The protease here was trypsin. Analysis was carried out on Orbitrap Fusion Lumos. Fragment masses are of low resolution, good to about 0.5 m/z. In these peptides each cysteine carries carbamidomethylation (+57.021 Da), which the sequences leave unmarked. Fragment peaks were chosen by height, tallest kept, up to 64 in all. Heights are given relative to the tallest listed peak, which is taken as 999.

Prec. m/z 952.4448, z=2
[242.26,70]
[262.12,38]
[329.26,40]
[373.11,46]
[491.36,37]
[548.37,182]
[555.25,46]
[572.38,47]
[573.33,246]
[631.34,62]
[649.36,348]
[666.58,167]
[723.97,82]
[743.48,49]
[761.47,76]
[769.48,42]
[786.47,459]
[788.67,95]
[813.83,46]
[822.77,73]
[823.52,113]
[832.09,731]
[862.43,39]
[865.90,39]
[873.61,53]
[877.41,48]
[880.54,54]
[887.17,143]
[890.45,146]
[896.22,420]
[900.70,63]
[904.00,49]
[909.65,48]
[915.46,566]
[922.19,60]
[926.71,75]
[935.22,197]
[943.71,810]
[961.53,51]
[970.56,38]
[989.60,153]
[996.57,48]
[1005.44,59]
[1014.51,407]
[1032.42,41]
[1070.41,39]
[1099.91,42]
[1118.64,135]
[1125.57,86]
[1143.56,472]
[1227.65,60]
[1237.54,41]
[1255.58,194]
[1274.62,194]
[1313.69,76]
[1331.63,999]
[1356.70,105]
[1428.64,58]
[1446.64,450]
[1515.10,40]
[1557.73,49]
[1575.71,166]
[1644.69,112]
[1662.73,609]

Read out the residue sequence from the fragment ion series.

The 2+ precursor ion, m/z 952.4448, has neutral mass 1902.875 Da.

Start at 19.018 (water plus a proton) and follow the y series from the C-terminus:
y2 262.12: +243.10 = a gap, perhaps D + K/Q, or E + N, or G + W, or R + S
y4 491.36: +229.24 = a gap, perhaps D + N, or K/Q + T
y5 548.37: +57.01 = G
y6 649.36: +100.99 = T
y7 786.47: +137.11 = H
y8 915.46: +128.99 = E
y9 1014.51: +99.05 = V
y10 1143.56: +129.05 = E
y11 1274.62: +131.06 = M
y12 1331.63: +57.01 = G
y13 1446.64: +115.01 = D
y14 1575.71: +129.07 = E
y15 1662.73: +87.02 = S
Interval from the last y ion to the full peptide (MH+): 241.15 = a gap, perhaps K/Q + L/I

Take a proton (1.007) as the start and read the b series from the N-terminus:
b2 242.26: +241.25 = a gap, perhaps K/Q + L/I
b3 329.26: +87.00 = S
b5 573.33: +244.07 = a gap, perhaps D + E, or F + P, or L/I + M, or M(+15.99) + P
b7 761.47: +188.14 = a gap, perhaps G + M, or S + T
b8 890.45: +128.98 = E
b9 989.60: +99.15 = V
b10 1118.64: +129.04 = E
b11 1255.58: +136.94 = H
b12 1356.70: +101.12 = T

These singly charged ions give only part of the sequence: (241.25 Da)SEDGMEVEHTG(229.24 Da)(243.10 Da).

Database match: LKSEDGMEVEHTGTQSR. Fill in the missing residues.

LK weighs 241.179, for the gap of 241.25.
TQ weighs 229.106, for the gap of 229.24.
SR weighs 243.133, for the gap of 243.10.
Peptide mass: 1902.874 Da (calculated).

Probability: 99%
Peak assignments: 262.12 [y2 +SR]; 491.36 [y4 +TQ]; 548.37 [y5 +G]; 649.36 [y6 +T]; 786.47 [y7 +H]; 915.46 [y8 +E]; 1014.51 [y9 +V]; 1143.56 [y10 +E]; 572.38 [y10++]; 1274.62 [y11 +M]; 1331.63 [y12 +G]; 666.58 [y12++]; 1446.64 [y13 +D]; 723.97 [y13++]; 1575.71 [y14 +E]; 788.67 [y14++]; 1662.73 [y15 +S]; 832.09 [y15++]; 896.22 [y16++ +K]; 242.26 [b2 +LK]; 329.26 [b3 +S]; 573.33 [b5 +ED]; 761.47 [b7 +GM]; 890.45 [b8 +E]; 989.60 [b9 +V]; 1118.64 [b10 +E]; 1255.58 [b11 +H]; 1356.70 [b12 +T]; 631.34 [y6-H2O]; 769.48 [y7-NH3]; 996.57 [y9-H2O]; 1125.57 [y10-H2O]; 1313.69 [y12-H2O]; 1428.64 [y13-H2O]; 1557.73 [y14-H2O]; 1644.69 [y15-H2O]; 887.17 [y16-H2O++]; 555.25 [b5-H2O]; 743.48 [b7-H2O]; 1237.54 [b11-H2O]; 862.43 [a8]; 961.53 [a9]; 1227.65 [a11]; 943.71 [parent-H2O++]